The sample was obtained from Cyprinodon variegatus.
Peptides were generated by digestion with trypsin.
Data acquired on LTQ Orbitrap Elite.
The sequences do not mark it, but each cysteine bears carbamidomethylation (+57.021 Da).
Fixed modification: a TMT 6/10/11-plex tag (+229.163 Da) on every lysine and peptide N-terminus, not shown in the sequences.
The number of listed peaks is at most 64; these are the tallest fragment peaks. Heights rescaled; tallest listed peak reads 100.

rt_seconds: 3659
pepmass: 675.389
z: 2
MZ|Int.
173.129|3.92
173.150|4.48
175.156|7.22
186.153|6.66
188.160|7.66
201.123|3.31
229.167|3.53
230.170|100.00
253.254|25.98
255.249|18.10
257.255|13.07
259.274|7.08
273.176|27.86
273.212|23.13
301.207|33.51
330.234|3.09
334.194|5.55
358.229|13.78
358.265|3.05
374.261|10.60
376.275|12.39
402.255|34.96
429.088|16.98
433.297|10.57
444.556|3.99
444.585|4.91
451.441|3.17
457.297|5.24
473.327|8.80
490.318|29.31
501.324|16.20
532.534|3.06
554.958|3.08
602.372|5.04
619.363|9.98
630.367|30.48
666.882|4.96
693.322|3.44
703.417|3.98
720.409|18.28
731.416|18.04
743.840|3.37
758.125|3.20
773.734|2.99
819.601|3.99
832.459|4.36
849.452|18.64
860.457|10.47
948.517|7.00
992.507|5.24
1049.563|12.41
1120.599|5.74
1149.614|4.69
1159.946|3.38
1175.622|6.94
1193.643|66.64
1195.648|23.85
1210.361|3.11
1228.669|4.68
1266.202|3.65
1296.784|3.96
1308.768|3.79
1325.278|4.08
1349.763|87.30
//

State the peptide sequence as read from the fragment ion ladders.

Precursor m/z 675.389 at 2+ works out to 1348.763 Da neutral mass.

y series, C-terminal residue first, counted from water plus a proton (19.018):
y1 376.275: +357.257 = K(+229.16)
y2 433.297: +57.022 = G
y3 490.318: +57.021 = G
y4 619.363: +129.045 = E
y5 720.409: +101.046 = T
y6 849.452: +129.043 = E
y7 948.517: +99.065 = V
y8 1049.563: +101.046 = T
What is left from the last y ion to MH+: 300.21 = A with the terminal +229.16

The b series goes from the N-terminus, and its starting value is a proton (1.007):
b1 301.207: +300.200 = A with the terminal +229.16
b2 402.255: +101.048 = T
b3 501.324: +99.069 = V
b4 630.367: +129.043 = E
b5 731.416: +101.049 = T
b6 860.457: +129.041 = E
What remains between the final b ion and the whole peptide (MH+, less water)? 471.30 = a gap (could be K(+229.16) + N, in either order)

So the match is ATVETEGGK, and its mass works out to 1348.760 Da.

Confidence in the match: 0.99
Fragment annotation: {"230.17": "cleaved tag", "273.21": "a1", "301.21": "b1", "358.27": "y1-H2O", "374.26": "a2", "376.28": "y1", "402.26": "b2", "433.30": "y2", "473.33": "a3", "490.32": "y3", "501.32": "b3", "602.37": "a4", "619.36": "y4", "630.37": "b4", "703.42": "a5", "720.41": "y5", "731.42": "b5", "832.46": "a6", "849.45": "y6", "860.46": "b6", "948.52": "y7", "1049.56": "y8", "1349.76": "p"}